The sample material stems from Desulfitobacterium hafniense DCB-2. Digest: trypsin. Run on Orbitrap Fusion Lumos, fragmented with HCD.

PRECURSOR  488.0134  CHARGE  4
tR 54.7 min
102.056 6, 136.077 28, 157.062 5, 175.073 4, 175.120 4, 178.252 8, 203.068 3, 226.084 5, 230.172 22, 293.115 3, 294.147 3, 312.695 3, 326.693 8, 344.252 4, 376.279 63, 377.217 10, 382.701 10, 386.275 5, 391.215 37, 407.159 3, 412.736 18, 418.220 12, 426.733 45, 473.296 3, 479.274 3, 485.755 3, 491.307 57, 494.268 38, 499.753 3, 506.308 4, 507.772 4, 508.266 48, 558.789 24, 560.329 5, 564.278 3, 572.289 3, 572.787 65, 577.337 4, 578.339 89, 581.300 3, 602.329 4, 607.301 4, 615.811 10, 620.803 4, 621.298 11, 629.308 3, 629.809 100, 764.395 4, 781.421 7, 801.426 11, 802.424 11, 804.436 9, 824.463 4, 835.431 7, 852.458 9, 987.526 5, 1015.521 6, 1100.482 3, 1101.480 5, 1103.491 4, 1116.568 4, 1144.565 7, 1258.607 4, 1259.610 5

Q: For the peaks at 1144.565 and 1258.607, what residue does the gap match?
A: The spacing comes out at 114.042. That corresponds to asparagine (N), residue mass 114.043.

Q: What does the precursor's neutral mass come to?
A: By the relation M = (m/z − 1.00728) × 4, M is 1948.024 Da.

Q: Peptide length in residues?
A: 12 amino acid residues.

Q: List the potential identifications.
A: (+229.16)-RHEEAYENISDK(+229.16), very strong

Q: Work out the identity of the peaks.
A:
  102.056 imm(E)
  136.077 imm(Y)
  175.073 int(SD-CO)
  203.068 int(SD)
  230.172 tag ion
  293.115 int(YE)
  326.693 b3^2+
  376.279 y1
  382.701 b4-NH3^2+
  386.275 b1
  391.215 b4^2+
  407.159 int(YEN)
  418.220 b5-NH3^2+
  426.733 b5^2+
  473.296 y2-H2O
  491.307 y2
  499.753 b6-NH3^2+
  506.308 b2-NH3
  508.266 b6^2+
  560.329 y3-H2O
  564.278 b7-NH3^2+
  572.787 b7^2+
  578.339 y3
  620.803 b8-H2O^2+
  621.298 b8-NH3^2+
  629.809 b8^2+
  764.395 b4-NH3
  781.421 b4
  824.463 a5
  835.431 b5-NH3
  852.458 b5
  987.526 a6
  1015.521 b6
  1116.568 a7
  1144.565 b7
  1258.607 b8
  1259.610 b8 M+1

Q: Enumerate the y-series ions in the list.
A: y1, y2 and y3.

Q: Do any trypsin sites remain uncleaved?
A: The enzyme failed to cut after R1, giving a count of 1.

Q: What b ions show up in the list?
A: b1, b3, b4, b5, b6, b7 and b8.

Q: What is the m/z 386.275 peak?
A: It is b1 at m/z 386.275: the first residue (R), charge 1+.